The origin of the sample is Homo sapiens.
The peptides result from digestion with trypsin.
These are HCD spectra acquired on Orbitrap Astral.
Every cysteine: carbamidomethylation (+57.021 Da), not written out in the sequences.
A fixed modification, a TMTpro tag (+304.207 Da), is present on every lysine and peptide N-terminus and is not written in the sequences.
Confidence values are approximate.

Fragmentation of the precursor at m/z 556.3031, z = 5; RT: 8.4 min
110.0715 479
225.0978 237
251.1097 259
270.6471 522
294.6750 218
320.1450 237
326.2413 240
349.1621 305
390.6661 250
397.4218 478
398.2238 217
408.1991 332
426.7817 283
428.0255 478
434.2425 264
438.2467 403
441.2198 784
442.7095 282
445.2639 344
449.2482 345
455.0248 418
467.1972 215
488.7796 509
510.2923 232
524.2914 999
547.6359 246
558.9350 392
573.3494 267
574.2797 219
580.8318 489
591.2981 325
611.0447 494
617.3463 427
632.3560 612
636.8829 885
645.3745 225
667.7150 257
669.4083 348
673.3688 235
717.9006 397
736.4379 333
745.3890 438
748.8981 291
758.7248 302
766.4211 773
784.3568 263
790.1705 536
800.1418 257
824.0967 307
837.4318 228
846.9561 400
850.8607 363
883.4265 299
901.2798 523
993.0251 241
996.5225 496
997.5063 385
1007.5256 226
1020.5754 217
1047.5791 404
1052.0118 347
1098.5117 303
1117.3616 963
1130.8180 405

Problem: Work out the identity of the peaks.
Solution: {"441.2198": "y3 +HER", "270.6471": "y4(2+) +V", "784.3568": "y6 +DE", "883.4265": "y7 +V", "996.5225": "y8 +I", "745.3890": "y13(2+)", "438.2467": "b5(2+)", "1047.5791": "b7 +TA", "524.2914": "b7(2+)", "580.8318": "b8(2+) +L", "673.3688": "b10(2+) +QG", "766.4211": "b12(2+) +VS", "632.3560": "b15(3+) +HII", "326.2413": "IIV internal", "110.0715": "imm. H"}

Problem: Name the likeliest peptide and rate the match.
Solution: RLEGDTALQGVSHIIVDEVHER
Confidence: 99%
Runners-up: nothing close

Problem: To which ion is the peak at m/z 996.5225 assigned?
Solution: The annotation at m/z 996.5225 is y8, which stands for the last 8 residues (IVDEVHER), charge 1+.

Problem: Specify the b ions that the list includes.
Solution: b5, b7, b8, b10, b12 and b15.

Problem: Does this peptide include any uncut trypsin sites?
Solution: Yes, 1; the enzyme did not cut after R1.

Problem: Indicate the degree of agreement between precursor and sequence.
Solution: The theoretical value, m/z 556.3031, yields a relative error of 0.0 ppm.